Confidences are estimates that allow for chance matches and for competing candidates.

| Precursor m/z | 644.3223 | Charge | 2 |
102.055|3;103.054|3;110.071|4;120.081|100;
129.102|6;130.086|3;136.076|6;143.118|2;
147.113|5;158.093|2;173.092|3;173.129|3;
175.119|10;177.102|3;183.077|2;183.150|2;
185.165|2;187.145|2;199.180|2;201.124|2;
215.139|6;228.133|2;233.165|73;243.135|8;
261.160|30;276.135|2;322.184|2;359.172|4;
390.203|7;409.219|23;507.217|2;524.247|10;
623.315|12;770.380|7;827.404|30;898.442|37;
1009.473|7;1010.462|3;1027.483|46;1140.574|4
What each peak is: 175.12 is y1 +R; 322.18 is y2 +F; 409.22 is y3 +S; 524.25 is y4 +D; 623.32 is y5 +V; 770.38 is y6 +F; 827.40 is y7 +G; 898.44 is y8 +A; 1027.48 is y9 +E; 1140.57 is y10 +L; 261.16 is b2 +FL; 390.20 is b3 +E; 158.09 is y1-NH3; 507.22 is y4-NH3; 1009.47 is y9-H2O; 1010.46 is y9-NH3; 233.17 is a2; 215.14 is int. LE-CO; 243.14 is int. LE; 276.14 is int. AGF; 102.06 is imm E; 120.08 is imm F
Peptide: FLEAGFVDSFR (0.99)
PTMs: none; Calculated mass: 1286.6295 Da; Matched intensity: 88%; Bond coverage: 10 of 10; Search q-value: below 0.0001; Protein match: Exodeoxyribonuclease (exoA, P37454); Organism: Bacillus subtilis

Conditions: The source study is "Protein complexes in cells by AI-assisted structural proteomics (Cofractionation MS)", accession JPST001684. Source species: Bacillus subtilis subsp. subtilis str. 168. Sample details: strain: 168. Proteolytic enzyme: trypsin. Data were collected on Q Exactive.